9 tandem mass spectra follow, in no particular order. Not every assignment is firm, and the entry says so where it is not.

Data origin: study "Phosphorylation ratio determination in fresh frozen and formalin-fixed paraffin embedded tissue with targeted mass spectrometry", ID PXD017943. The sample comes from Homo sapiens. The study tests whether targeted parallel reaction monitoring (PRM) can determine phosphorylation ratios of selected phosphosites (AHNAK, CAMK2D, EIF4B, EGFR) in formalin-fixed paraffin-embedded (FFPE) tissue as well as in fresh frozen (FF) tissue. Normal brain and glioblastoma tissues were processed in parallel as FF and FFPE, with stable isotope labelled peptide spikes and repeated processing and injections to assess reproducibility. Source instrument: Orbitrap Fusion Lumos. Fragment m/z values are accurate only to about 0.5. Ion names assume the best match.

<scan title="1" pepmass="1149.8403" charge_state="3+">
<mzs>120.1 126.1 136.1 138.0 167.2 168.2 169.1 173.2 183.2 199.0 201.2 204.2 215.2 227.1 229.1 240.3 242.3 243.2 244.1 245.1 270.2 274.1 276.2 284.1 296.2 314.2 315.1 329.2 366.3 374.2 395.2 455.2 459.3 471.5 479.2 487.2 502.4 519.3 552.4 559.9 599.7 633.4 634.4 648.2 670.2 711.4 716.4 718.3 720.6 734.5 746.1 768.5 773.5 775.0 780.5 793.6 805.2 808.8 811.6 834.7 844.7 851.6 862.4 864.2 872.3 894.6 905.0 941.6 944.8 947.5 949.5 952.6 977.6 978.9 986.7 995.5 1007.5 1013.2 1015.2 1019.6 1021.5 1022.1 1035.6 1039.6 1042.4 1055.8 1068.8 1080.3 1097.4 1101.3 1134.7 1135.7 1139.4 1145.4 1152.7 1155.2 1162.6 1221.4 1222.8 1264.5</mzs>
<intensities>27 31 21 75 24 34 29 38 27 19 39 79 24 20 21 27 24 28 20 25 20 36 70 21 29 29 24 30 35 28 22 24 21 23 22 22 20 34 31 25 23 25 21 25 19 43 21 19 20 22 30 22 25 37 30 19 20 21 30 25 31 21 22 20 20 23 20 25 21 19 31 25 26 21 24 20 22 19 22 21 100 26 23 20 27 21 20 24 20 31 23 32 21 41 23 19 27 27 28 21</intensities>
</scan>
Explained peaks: {"y2": 276.2, "y5": 519.3, "y6": 648.2, "y7": 811.6, "y9": 1021.5, "y10": 1135.7, "y22 2+": 1264.5, "b2": 201.2, "b5": 552.4, "y3-NH3": 374.2, "b2-H2O": 183.2, "a2": 173.2, "b10 or y18 2+": 1007.5, "imm(F)": 120.1, "imm(Y)": 136.1}
Likeliest peptide: SLFGFSGSHSYS(ph)PITVESDFSNPLYEAGDTR
Confidence: fair, 70%
Competing matches: SLFGFSGSHSYSPITVES(ph)DFSNPLYEAGDTR (speculative, 10%); SLFGFS(ph)GSHSYSPITVESDFSNPLYEAGDTR (speculative, 5%)
Positional isomers that this scan does not fully resolve.
Source protein: Seizure 6-like protein 2 (SEZ6L2, Q6UXD5)
Precursor neutral mass: 3446.499 Da

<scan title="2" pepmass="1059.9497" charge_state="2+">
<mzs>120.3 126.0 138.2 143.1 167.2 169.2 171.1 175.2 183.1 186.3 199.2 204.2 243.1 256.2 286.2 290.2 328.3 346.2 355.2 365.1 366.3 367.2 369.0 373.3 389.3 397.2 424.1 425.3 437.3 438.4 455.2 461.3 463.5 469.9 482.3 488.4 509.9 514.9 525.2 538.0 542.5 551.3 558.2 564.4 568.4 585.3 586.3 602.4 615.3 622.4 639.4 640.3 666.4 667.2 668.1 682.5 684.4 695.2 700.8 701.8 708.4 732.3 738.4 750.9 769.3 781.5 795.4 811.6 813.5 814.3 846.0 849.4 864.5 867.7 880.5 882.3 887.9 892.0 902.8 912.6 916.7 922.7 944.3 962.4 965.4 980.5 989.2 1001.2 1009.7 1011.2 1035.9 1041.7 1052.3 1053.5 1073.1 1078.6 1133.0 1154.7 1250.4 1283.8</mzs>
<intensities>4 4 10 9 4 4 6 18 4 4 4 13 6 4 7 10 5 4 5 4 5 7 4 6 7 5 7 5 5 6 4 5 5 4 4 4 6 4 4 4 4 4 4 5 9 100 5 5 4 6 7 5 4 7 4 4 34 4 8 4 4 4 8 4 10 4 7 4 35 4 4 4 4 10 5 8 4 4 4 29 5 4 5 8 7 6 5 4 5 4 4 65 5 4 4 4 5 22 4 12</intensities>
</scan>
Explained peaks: {"y1": 175.2, "y2": 290.2, "y3": 389.3, "y4": 488.4, "y5": 585.3, "y6": 684.4, "y7": 813.5, "y8": 912.6, "y9": 1041.7, "y10": 1154.7, "y11": 1283.8, "b3": 286.2, "b4": 373.3, "b8": 965.4, "y5-NH3": 568.4, "b4-H2O": 355.2, "b7-H3PO4": 738.4, "b9-H3PO4": 980.5, "a2": 143.1, "y5 13C": 586.3}
Likeliest peptide: AVDSS(ph)S(ph)EEIEVEVPVVDR
Confidence: tentative, 60%
Competing matches: AVDS(ph)S(ph)SEEIEVEVPVVDR (speculative, 20%); AVDS(ph)SS(ph)EEIEVEVPVVDR (speculative, 20%)
Positional isomers that this scan does not fully resolve.
Source protein: Soluble lamin-associated protein of 75 kDa (FAM169A, Q9Y6X4)
Precursor neutral mass: 2117.885 Da

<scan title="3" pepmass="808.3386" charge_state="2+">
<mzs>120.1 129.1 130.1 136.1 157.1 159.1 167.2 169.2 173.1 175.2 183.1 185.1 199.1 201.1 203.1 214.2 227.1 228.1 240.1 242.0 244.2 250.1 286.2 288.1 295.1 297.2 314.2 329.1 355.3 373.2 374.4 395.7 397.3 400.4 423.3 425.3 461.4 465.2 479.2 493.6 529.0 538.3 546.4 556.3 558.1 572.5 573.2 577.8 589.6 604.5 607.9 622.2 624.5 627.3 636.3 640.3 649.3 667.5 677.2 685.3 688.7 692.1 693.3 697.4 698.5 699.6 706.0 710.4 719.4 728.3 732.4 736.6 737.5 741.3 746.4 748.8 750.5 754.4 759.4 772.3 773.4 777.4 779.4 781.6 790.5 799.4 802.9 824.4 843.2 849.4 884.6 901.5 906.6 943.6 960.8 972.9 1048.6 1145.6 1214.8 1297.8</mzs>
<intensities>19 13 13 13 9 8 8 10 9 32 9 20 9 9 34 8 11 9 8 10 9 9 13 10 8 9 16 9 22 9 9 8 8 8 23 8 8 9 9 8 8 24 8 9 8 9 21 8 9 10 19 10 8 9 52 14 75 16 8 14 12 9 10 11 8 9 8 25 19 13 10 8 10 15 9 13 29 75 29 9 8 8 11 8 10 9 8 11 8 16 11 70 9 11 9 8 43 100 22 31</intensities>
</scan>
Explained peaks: {"y3": 423.3, "y4": 538.3, "y5": 667.5, "y6": 754.4, "y7": 901.5, "y8": 1048.6, "y9": 1145.6, "b2": 203.1, "y5-H2O": 649.3, "b2-H2O": 185.1, "b3-H2O": 286.2, "b4-H3PO4": 373.2, "b6-H2O": 697.4, "y1 or a2": 175.2, "precursor-H3PO4 2+": 759.4, "precursor-H2O 2+": 799.4, "imm(F)": 120.1}
Likeliest peptide: TTTS(ph)PFFSEDTFR
Confidence: good, 90%
Competing matches: TTT(ph)SPFFSEDTFR (speculative, 5%)
Positional isomers that this scan does not fully resolve.
Modifications: phosphorylation on S4
Source protein: Zinc finger protein 827 (ZNF827, Q17R98)
Precursor neutral mass: 1614.663 Da

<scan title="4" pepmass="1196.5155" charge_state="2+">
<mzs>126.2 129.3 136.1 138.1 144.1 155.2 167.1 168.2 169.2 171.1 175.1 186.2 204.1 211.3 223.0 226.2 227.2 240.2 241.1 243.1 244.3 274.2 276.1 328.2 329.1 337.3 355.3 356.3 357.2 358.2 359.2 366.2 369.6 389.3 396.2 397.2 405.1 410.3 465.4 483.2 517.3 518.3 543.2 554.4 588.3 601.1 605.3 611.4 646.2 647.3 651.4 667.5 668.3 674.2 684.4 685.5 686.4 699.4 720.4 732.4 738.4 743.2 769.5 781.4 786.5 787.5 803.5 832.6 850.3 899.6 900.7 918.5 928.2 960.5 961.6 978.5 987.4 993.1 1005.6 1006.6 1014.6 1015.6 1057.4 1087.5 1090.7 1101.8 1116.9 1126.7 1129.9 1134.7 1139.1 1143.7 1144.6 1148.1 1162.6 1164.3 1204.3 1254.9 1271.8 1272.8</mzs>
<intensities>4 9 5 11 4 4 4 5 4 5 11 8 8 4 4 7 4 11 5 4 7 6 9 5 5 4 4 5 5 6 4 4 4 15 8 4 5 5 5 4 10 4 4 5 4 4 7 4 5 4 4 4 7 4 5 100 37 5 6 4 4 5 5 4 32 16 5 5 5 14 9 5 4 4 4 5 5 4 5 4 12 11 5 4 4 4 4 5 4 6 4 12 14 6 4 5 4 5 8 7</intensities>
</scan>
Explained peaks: {"y2": 276.1, "y3": 389.3, "y4": 517.3, "y5": 588.3, "y6": 685.5, "y7": 786.5, "y8": 899.6, "y9": 1014.6, "y10": 1143.7, "y11": 1271.8, "y6-H2O": 667.5, "y7-NH3": 769.5, "b4-H2O": 357.2, "b2 or y1": 175.1, "imm(Y)": 136.1, "y4 13C": 518.3, "y6 13C": 686.4, "y7 13C": 787.5, "y8 13C": 900.7, "y11 13C": 1272.8}
Likeliest peptide: SSSLGS(ph)YDDEQEDLTPAQLTR
Confidence: tentative, 55%
Competing matches: S(ph)SSLGSYDDEQEDLTPAQLTR (speculative, 15%); SSS(ph)LGSYDDEQEDLTPAQLTR (speculative, 15%); SS(ph)SLGSYDDEQEDLTPAQLTR (speculative, 5%)
Positional isomers that this scan does not fully resolve.
Source protein: Protein FAM13A (FAM13A, O94988)
Precursor neutral mass: 2391.016 Da

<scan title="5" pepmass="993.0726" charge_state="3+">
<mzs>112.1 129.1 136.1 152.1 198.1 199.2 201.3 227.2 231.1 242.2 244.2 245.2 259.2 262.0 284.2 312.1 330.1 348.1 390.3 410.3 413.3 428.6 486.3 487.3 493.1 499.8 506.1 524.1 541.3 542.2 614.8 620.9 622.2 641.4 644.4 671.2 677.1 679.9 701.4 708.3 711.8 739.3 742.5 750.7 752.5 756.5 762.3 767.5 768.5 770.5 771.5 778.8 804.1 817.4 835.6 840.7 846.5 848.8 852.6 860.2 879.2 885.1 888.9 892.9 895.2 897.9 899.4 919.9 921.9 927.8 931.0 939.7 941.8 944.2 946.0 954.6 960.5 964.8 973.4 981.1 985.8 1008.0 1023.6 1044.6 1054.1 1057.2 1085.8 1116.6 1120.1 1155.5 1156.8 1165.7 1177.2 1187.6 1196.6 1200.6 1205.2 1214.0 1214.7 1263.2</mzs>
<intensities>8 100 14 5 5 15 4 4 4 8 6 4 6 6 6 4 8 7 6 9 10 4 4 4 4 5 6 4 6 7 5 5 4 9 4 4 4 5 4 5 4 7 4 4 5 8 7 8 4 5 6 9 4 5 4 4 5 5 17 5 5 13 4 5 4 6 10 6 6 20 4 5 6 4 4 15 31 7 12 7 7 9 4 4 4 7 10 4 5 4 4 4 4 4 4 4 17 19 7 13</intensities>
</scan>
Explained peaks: {"y3": 390.3, "y5": 641.4, "y6": 756.5, "b2": 227.2, "b7": 767.5, "y13-H3PO4 2+": 778.8, "y21-H3PO4 2+": 1263.2, "b8-H2O": 846.5, "b19-H3PO4 2+": 1120.1, "a2": 199.2, "precursor-H3PO4 3+": 960.5, "imm(Y)": 136.1, "b7 13C": 768.5}
Likeliest peptide: LLKPGEEPS(ph)EYT(ph)DEEDTKDHNKQD
Confidence: good, 85%
Competing matches: LLKPGEEPSEY(ph)T(ph)DEEDTKDHNKQD (speculative, 5%)
Positional isomers that this scan does not fully resolve.
Modifications: phosphorylation on S9 and phosphorylation on T12
Source protein: Membrane-associated progesterone receptor component 2 (PGRMC2, O15173)
Precursor neutral mass: 2976.196 Da

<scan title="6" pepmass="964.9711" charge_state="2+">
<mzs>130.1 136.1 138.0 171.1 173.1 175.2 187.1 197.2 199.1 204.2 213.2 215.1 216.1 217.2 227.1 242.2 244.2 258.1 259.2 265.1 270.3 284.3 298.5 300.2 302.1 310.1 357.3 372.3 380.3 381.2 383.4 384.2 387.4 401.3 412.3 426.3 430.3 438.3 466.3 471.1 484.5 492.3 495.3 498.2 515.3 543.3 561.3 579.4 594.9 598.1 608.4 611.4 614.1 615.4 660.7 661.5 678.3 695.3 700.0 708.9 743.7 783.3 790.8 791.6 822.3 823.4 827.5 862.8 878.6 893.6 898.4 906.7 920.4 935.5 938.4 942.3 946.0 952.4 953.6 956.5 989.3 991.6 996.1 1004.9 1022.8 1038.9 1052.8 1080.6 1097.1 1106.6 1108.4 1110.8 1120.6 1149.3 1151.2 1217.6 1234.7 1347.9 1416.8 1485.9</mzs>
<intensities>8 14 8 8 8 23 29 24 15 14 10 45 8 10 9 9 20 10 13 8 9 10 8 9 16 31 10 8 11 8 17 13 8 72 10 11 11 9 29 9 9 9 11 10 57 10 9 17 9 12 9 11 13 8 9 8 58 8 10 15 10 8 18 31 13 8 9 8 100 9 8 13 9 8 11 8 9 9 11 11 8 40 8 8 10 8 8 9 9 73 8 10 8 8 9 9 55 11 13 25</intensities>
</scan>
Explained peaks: {"y1": 175.2, "y3": 401.3, "y4": 515.3, "y5": 678.3, "y6": 791.6, "y7": 878.6, "y8": 991.6, "y9": 1106.6, "y10": 1234.7, "b2": 215.1, "b4": 495.3, "b6": 695.3, "y10-NH3": 1217.6, "y12-H2O": 1416.8, "b2-H2O": 197.2, "b3-H2O": 310.1, "b8-H2O": 920.4, "b9-H3PO4": 953.6, "b10-H2O": 1120.6, "a2": 187.1, "a3": 300.2, "imm(Y)": 136.1}
Likeliest peptide: ITIS(ph)SLQDLSIYNPER
Confidence: tentative, 55%
Competing matches: ITISS(ph)LQDLSIYNPER (tentative, 40%)
Positional isomers that this scan does not fully resolve.
Source protein: Insulin-like growth factor 2 mRNA-binding protein 2 (IGF2BP2, Q9Y6M1)
Precursor neutral mass: 1927.928 Da

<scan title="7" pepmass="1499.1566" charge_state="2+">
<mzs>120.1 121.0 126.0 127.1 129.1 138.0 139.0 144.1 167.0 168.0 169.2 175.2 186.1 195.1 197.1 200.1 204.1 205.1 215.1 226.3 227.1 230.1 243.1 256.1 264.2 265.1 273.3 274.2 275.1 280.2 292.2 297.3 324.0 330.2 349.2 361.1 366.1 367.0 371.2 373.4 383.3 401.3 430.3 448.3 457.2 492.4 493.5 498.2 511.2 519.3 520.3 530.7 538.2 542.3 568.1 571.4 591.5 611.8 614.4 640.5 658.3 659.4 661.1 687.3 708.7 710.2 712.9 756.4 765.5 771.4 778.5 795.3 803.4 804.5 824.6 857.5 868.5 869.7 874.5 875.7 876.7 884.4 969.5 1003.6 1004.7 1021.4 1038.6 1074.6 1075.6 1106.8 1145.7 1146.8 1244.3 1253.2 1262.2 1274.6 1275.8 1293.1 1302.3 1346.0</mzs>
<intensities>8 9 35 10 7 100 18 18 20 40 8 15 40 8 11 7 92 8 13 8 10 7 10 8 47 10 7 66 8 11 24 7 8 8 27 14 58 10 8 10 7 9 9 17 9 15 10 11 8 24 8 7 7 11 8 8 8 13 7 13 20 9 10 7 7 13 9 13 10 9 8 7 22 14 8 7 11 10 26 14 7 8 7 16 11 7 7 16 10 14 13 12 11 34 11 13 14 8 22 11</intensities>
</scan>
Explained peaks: {"y1": 175.2, "y3": 349.2, "y4": 448.3, "y5": 519.3, "y8": 803.4, "y9": 874.5, "y10": 1003.6, "y11": 1074.6, "y12": 1145.7, "y13": 1274.6, "y25 2+": 1253.2, "b6": 687.3, "y4-H2O": 430.3, "y6-H2O": 614.4, "y9-NH3": 857.5, "b7-H3PO4": 756.4, "y5 13C": 520.3, "y8 13C": 804.5, "y9 13C": 875.7, "y10 13C": 1004.7, "y11 13C": 1075.6}
Likeliest peptide: LDS(ph)PPPS(ph)PITEASEAAEAAEAGNLAVSSR
Confidence: fair, 80%
Competing matches: LDS(ph)PPPSPITEAS(ph)EAAEAAEAGNLAVSSR (speculative, 10%)
Positional isomers that this scan does not fully resolve.
Source protein: 182 kDa tankyrase-1-binding protein (TNKS1BP1, Q9C0C2)
Precursor neutral mass: 2996.299 Da

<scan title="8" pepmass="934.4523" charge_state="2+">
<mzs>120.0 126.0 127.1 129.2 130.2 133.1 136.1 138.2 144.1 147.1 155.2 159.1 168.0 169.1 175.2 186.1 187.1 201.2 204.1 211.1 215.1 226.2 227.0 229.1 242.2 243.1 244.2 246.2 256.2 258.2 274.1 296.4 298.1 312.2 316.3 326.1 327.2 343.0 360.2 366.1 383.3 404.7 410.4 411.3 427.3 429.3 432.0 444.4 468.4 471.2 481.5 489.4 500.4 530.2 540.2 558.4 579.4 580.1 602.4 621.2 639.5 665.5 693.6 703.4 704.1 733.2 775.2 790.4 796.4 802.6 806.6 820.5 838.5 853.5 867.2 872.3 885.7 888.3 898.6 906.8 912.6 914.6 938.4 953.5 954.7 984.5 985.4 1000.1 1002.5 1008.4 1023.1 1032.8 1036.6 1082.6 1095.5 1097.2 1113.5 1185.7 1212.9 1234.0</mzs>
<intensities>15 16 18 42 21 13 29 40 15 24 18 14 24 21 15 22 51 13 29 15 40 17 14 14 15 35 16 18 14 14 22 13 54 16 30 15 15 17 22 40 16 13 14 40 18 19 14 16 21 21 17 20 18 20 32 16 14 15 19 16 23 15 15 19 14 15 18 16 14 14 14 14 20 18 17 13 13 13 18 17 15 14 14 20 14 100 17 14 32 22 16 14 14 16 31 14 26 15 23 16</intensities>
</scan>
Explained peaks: {"y1": 147.1, "y2": 246.2, "y3": 360.2, "y4": 489.4, "y5": 602.4, "y6": 703.4, "y9": 1082.6, "b2": 215.1, "b3": 316.3, "b4": 429.3, "b5": 558.4, "y1-H2O": 129.2, "y9-H3PO4": 984.5, "y10-H3PO4": 1113.5, "b3-H2O": 298.1, "b4-H2O": 411.3, "b5-H2O": 540.2, "b6-H2O": 639.5, "a2": 187.1, "precursor-H3PO4 2+": 885.7}
Likeliest peptide: TITLEVEPS(ph)DTIENVK
Confidence: good, 95%
Competing matches: TITLEVEPSDT(ph)IENVK (speculative, 5%)
Positional isomers that this scan does not fully resolve.
Modifications: phosphorylation on S9
Precursor neutral mass: 1866.890 Da

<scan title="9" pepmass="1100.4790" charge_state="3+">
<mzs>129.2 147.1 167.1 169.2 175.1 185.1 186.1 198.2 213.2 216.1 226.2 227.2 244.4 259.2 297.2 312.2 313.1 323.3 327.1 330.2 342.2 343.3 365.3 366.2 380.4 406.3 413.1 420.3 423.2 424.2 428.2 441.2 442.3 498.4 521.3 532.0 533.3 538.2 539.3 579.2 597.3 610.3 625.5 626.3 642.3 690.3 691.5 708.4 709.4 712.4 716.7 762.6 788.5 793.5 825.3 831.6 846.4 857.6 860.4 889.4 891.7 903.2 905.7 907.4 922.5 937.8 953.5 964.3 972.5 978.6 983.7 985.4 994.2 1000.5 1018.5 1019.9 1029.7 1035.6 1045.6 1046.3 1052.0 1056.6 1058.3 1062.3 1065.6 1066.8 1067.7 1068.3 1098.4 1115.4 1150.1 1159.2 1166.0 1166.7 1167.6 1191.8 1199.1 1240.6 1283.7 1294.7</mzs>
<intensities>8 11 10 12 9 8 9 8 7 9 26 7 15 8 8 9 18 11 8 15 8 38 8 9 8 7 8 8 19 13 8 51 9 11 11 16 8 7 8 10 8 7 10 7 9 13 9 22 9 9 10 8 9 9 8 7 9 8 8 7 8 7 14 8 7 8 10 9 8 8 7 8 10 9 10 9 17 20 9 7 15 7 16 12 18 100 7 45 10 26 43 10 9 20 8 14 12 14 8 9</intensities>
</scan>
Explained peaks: {"y1": 147.1, "y3": 343.3, "y7": 793.5, "y8": 907.4, "y9": 978.6, "y10": 1065.6, "y11": 1166.7, "y12": 1294.7, "y17 2+": 905.7, "y20 2+": 1066.8, "y21 2+": 1150.1, "b3": 244.4, "b5": 539.3, "y1-H2O": 129.2, "y24-H3PO4 2+": 1283.7, "b3-H2O": 226.2, "b5-H3PO4": 441.2, "b5-H2O": 521.3, "b7-H3PO4": 625.5, "b19-H3PO4 2+ or y19 2+": 1018.5, "b5-H3PO4 13C": 442.3}
Likeliest peptide: GSVS(ph)QPST(ph)PS(ph)PPKPTGIFQTSANSSFEPVK
Confidence: tentative, 55%
Competing matches: GS(ph)VSQPST(ph)PS(ph)PPKPTGIFQTSANSSFEPVK (speculative, 15%); GSVS(ph)QPS(ph)TPS(ph)PPKPTGIFQTSANSSFEPVK (speculative, 10%)
Positional isomers that this scan does not fully resolve.
Precursor neutral mass: 3298.415 Da